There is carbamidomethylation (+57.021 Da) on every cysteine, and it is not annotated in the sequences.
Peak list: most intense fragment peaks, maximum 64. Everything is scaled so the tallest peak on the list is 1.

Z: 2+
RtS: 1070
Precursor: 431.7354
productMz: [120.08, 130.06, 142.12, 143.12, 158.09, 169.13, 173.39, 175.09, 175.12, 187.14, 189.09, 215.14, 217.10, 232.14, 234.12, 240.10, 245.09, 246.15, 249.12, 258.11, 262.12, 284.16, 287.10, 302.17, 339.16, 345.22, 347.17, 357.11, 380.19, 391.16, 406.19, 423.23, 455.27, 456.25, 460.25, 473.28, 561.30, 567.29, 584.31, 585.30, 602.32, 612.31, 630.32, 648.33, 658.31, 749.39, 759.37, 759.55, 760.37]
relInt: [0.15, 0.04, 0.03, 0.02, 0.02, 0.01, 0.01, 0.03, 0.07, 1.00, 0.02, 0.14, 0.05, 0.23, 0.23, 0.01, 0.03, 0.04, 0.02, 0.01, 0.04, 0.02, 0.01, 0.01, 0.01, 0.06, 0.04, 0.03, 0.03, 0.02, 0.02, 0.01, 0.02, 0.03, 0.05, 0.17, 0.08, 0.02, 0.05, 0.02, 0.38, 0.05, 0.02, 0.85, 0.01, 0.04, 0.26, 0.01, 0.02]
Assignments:
- 175.12: y1 +R
- 232.14: y2 +G
- 347.17: y3 +D
- 460.25: y4 +L
- 561.30: y5 +T
- 648.33: y6 +S
- 215.14: b2 +TI
- 302.17: b3 +S
- 158.09: y1-NH3
- 630.32: y6-H2O
- 284.16: b3-H2O
- 187.14: a2
- 189.09: internal-ST
Peptide: TISTLDGR
ID confidence: 0.99
Modified residues: none; Monoisotopic mass: 861.4556 Da; Precursor error: +0.8 ppm; Matched intensity: 56%; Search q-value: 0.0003; Protein match: DNaJ domain (Prokaryotic heat shock protein) (dnj-12, O45502); Protein's organism: Caenorhabditis elegans; Measured neutral mass: 861.456 Da; Order taken from the database: T1-I2

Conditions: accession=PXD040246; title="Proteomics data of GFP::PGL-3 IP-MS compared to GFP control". Organism: Caenorhabditis elegans. Sample conditions: material: embryos; treatment: heat stress (26 °C); extract: GFP-Trap immunoprecipitation. The protease here was trypsin. Measured on Orbitrap Exploris 480 (HCD).